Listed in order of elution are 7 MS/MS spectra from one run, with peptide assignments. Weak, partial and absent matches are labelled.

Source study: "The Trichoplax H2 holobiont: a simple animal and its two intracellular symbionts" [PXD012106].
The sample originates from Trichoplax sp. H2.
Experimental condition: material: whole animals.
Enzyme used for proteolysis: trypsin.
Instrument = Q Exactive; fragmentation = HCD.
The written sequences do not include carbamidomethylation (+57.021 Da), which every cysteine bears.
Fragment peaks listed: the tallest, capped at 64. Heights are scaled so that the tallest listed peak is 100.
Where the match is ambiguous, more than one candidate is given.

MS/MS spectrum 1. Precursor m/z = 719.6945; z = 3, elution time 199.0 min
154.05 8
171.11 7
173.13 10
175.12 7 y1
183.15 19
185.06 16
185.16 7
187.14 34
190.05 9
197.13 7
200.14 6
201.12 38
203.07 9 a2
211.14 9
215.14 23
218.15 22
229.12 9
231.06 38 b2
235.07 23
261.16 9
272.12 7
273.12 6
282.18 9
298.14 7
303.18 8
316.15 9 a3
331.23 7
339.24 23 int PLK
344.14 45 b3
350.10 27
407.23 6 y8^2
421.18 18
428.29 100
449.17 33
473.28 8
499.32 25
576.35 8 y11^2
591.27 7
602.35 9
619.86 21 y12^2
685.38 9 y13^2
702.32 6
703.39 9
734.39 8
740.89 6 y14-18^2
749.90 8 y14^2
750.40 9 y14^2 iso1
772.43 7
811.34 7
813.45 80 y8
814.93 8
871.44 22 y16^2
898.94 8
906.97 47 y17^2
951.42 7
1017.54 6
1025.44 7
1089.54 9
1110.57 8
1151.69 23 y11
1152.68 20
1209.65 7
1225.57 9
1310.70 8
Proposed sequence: DDIANEEMSPLKPAVNVASR isolated at M+1
How sure: high, 90%
Explained intensity: 36%; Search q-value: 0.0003

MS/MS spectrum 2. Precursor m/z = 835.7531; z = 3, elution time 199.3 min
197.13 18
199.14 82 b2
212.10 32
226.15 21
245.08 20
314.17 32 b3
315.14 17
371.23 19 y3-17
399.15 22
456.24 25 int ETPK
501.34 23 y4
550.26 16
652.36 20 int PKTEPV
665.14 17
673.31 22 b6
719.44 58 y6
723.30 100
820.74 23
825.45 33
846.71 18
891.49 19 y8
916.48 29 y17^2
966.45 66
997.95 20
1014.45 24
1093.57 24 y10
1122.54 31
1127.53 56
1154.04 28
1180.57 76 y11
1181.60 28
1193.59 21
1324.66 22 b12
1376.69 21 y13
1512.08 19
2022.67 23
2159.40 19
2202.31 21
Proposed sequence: VVDEETPKTEPVSSDGDAFLQIK isolated at M+1
How sure: high, 90%
Explained intensity: 40%; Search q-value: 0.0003

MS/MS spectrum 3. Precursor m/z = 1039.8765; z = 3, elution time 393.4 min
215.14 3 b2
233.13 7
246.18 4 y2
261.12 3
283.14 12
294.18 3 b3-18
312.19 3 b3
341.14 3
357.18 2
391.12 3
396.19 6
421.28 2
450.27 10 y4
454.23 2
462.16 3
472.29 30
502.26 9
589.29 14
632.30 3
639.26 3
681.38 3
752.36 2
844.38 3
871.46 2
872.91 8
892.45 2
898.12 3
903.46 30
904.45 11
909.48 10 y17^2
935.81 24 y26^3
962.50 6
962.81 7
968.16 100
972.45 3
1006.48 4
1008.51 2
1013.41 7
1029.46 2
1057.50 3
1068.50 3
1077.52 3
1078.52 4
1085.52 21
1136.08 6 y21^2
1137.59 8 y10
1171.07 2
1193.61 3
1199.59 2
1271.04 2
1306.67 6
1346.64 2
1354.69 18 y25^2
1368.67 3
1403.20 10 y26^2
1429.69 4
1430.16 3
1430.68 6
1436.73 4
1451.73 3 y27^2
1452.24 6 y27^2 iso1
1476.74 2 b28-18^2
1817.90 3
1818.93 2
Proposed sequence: ITPPPPENPDQLPGQVGNKTECALLGFVK isolated at M+1
How sure: high, 90%
Explained intensity: 23%; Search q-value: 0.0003

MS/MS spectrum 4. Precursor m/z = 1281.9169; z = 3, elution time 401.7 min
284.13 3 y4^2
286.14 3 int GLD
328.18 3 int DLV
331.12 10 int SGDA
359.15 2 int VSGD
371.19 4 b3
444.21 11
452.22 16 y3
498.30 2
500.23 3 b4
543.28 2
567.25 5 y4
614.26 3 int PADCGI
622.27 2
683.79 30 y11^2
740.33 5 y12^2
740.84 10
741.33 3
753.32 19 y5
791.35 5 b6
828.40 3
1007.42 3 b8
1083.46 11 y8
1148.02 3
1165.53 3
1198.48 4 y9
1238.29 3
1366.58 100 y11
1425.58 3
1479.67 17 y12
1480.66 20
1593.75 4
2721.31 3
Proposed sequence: LQEEYQTN(+0.98)GTCVGLDLVSGDAIIPADCGIWDNYR
How sure: high, 90%
Explained intensity: 77%

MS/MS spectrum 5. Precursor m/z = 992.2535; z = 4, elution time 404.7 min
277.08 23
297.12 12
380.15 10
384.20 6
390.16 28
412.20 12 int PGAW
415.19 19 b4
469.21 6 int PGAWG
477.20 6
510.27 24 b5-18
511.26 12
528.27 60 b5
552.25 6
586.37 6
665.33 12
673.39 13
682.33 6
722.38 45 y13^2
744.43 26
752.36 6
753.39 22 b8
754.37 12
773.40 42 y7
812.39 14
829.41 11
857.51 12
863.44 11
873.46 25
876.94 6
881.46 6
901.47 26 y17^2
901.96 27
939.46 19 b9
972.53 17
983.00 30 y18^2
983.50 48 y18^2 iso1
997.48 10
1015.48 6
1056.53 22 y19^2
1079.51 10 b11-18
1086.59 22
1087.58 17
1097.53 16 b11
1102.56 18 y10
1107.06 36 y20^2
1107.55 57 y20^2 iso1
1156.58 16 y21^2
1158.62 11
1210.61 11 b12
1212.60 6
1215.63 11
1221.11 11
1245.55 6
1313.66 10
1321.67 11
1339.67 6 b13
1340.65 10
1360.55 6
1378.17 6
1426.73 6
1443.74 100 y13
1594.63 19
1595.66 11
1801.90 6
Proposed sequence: GNDKLPGAWGTIEGQQVTFYGSTIPMISNKPEGTEIK isolated at M+2
How sure: low, 60%
Also possible: GNDKLPGAWGTIEGQQ(+0.98)VTFYGSTIPMISNKPEGTEIK isolated at M+1, very low, 25%; GNDKLPGAWGTIEGQ(+0.98)QVTFYGSTIPMISNKPEGTEIK isolated at M+1, very low, 5%

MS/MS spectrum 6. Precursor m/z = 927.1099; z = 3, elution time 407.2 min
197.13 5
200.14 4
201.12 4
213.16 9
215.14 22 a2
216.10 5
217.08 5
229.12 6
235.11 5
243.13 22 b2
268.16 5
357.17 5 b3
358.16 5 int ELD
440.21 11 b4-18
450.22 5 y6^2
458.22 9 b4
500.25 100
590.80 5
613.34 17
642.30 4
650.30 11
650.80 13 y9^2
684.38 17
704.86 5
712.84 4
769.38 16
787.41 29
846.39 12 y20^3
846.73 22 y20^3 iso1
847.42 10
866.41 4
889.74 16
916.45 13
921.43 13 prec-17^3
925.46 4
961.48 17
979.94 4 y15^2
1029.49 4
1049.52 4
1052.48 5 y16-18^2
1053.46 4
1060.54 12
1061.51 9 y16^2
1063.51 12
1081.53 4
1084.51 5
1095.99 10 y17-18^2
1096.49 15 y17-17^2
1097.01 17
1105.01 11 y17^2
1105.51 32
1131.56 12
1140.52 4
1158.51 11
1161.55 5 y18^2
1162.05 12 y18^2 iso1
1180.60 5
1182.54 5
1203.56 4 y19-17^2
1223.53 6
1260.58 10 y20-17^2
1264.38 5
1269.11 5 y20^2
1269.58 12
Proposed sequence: IENTISYITSELDER(+0.98)DREEFYR
How sure: very low, 35%

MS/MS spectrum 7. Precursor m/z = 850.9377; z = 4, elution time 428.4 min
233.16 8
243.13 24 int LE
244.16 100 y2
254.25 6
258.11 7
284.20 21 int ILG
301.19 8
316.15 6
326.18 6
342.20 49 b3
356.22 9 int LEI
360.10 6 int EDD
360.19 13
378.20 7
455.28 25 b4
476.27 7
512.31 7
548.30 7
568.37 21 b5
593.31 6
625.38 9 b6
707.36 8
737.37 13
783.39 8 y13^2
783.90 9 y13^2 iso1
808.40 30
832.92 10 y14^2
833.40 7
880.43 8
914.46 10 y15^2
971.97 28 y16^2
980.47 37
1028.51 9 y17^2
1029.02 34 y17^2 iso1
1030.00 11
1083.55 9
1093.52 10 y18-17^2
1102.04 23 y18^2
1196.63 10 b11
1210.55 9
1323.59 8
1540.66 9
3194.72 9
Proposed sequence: VLEILGIEDDVFIDYVINMLESERHPDPK isolated at M+2
How sure: high, 90%
Explained intensity: 63%; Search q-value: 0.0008